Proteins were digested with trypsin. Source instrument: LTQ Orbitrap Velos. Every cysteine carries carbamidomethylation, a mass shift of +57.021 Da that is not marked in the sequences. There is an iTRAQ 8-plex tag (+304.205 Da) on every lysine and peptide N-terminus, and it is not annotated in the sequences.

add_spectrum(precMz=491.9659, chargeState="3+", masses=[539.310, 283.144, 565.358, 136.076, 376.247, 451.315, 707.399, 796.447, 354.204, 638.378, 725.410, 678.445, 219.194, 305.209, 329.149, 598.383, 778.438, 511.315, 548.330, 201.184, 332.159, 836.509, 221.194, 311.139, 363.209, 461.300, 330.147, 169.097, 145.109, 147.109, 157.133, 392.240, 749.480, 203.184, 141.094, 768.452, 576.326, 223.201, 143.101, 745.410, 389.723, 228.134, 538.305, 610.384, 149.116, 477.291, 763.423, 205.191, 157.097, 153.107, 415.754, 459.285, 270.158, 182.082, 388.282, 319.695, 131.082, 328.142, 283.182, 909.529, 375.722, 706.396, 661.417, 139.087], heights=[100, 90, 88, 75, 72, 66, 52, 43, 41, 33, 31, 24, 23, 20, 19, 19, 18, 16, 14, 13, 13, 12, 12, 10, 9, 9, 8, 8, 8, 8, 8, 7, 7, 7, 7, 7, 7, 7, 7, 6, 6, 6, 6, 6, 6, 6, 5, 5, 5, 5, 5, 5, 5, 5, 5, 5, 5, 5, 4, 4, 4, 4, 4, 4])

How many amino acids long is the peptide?
Number of residues: 8.

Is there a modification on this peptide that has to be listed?
None.

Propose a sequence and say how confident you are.
AYVSALNK (confidence 99%)

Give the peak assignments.
b2+ = 539.310; y2+ = 565.358; imm(Y) = 136.076; b1+ = 376.247; y1+ = 451.315; b4-H2O+ = 707.399; b5+ = 796.447; b3+ = 638.378; b4+ = 725.410; y3+ = 678.445; intact tag = 305.209; b5-H2O+ = 778.438; a2+ = 511.315; y2-NH3+ = 548.330; y5+ = 836.509; y4+ = 749.480; a5+ = 768.452; LN internal = 228.134; a3+ = 610.384; y6-H2O++ = 459.285; y2++ = 283.182; b6+ = 909.529; y3-NH3+ = 661.417